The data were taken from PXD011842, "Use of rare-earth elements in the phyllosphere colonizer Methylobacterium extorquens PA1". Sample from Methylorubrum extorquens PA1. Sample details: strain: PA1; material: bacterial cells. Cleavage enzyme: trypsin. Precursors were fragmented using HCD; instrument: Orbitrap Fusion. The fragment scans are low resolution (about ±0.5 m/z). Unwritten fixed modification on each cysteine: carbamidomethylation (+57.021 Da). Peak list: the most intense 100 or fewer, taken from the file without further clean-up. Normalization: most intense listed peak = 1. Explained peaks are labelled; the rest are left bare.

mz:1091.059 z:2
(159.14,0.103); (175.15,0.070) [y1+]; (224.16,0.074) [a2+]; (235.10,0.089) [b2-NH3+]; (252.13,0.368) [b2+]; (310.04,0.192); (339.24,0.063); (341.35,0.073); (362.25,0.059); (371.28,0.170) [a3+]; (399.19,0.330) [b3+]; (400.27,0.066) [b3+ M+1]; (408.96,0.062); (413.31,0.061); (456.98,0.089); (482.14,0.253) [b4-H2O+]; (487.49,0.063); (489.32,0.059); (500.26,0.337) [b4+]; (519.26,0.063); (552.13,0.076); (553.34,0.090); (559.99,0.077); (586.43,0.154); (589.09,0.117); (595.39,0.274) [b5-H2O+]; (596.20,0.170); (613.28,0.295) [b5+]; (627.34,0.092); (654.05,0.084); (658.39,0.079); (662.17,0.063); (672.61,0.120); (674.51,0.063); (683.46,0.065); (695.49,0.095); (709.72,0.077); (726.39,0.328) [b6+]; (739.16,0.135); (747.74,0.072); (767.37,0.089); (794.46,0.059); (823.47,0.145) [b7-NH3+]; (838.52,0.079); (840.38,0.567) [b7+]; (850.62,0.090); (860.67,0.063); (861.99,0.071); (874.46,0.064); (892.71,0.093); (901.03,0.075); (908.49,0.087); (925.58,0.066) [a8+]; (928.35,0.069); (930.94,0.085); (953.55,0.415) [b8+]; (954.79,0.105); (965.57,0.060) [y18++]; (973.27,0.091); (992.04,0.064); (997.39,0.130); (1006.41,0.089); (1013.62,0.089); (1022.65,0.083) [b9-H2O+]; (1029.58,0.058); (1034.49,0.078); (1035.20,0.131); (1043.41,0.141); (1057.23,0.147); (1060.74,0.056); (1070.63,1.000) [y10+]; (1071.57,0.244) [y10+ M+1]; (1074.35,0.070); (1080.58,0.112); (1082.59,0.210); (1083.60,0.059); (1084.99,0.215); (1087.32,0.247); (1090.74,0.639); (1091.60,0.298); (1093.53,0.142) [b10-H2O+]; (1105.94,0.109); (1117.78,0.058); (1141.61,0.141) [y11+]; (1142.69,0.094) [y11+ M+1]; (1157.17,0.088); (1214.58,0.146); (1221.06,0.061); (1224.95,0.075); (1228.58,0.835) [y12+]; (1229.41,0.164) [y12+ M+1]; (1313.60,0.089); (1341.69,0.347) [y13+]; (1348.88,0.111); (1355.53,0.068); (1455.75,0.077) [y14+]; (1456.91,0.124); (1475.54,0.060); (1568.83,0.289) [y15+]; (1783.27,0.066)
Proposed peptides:
1. [Carbamyl]-AHFTLLNISAPPAAVAEMER | 0.90
Formula: C96H153N27O29S
Share of listed intensity explained: 49%
Protein match: Small ribosomal subunit protein bS6 (rpsF, A9W8G4)
Organism: Methylorubrum extorquens
Measured neutral mass: 2180.103 Da
Residues whose order the peaks leave open: A1-H2, P11-E19